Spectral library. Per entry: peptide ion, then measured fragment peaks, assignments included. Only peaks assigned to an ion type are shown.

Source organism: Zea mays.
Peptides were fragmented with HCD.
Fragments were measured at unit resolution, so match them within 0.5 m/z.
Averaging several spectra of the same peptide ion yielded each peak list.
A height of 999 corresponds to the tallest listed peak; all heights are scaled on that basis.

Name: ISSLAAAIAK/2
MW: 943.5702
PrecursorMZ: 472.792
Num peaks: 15
147.09 335 y1
173.05 999 a2
183.11 128 b2-18
201.07 565 b2
218.10 193 y2
270.08 156 b3-18
288.10 122 b3
331.11 114 y3
402.20 137 y4
544.27 297 y6
545.25 108 y6 13C
744.36 530 y8
745.40 180 y8 13C
831.44 357 y9
832.47 171 y9 13C
Conf.: very high, 99%

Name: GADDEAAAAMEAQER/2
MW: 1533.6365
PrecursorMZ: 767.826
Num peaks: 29
175.17 249 y1
244.14 94 b3
304.19 92 y2
341.19 86 b4-18
359.24 132 b4
415.34 60 y3-17
432.48 98 y3
470.27 98 b5-18
488.26 75 b5
503.27 279 y4
504.24 103 y4 13C
559.39 92 b6
612.32 65 b7-18
614.48 69 y5-18
630.38 105 b7
632.40 291 y5
683.51 76 b8-18
701.40 91 b8
763.39 447 y6
764.39 200 y6 13C
834.49 868 y7
835.48 280 y7 13C
905.52 999 y8
906.51 286 y8 13C
976.54 892 y9
977.65 266 y9 13C
1047.56 605 y10
1048.56 262 y10 13C
1176.56 78 y11
Conf.: very high, 99%

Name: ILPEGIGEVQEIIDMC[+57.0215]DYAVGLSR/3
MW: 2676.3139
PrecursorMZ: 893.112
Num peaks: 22
175.11 369 y1
227.16 593 b2
375.25 255 y3
432.31 999 y4
602.39 453 y6
623.43 216 b6
765.47 581 y7
766.47 307 y7 13C
863.50 107 y8-17
880.48 584 y8
881.46 274 y8 13C
908.53 206 b9
1040.52 748 y9
1041.49 601 y9 13C
1147.57 149 b11-18
1165.69 407 b11
1171.56 401 y10
1172.57 288 y10 13C
1286.59 744 y11
1287.63 520 y11 13C
1399.67 316 y12
1400.76 263 y12 13C
Conf.: very high, 99%